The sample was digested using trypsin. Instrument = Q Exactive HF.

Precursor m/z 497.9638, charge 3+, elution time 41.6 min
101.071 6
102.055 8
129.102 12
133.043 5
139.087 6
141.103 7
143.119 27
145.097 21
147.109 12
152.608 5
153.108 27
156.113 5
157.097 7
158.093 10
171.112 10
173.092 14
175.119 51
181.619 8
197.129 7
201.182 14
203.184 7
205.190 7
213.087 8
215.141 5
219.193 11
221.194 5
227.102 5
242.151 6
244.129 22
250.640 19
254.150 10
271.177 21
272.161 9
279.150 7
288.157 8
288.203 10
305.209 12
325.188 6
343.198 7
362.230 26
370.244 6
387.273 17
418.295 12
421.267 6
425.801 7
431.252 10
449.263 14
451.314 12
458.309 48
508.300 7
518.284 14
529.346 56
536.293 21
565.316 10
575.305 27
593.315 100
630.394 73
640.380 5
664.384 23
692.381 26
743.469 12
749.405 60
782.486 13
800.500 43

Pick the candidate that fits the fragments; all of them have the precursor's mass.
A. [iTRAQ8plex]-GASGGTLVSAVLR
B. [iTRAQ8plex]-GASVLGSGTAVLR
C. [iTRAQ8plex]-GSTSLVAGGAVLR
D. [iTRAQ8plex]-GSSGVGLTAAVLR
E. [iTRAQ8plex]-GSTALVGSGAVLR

Candidate D, [iTRAQ8plex]-GSSGVGLTAAVLR. Series b and y, matched ions: 5 for A, 5 for B, 6 for C, 14 for D and 6 for E.

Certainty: 0.99
Annotated peaks: 129.102 int. GV-28, 143.119 int. GL-28, 145.097 int. TA-28, 157.097 int. GV, 158.093 y1-17, 171.112 int. GL, 173.092 int. TA, 175.119 y1, 242.151 int. AAV, 244.129 int. SGV, 254.150 int. GLT-18, 271.177 y2-17, 272.161 int. GLT, 288.203 y2, 343.198 int. GLTA, 362.230 b1, 370.244 y3-17, 387.273 y3, 421.267 a2, 431.252 b2-18, 449.263 b2, 458.309 y4, 508.300 a3, 518.284 b3-18, 529.346 y5, 536.293 b3, 575.305 b4-18, 593.315 b4, 630.394 y6, 692.381 b5, 743.469 y7, 749.405 b6, 782.486 y8-18, 800.500 y8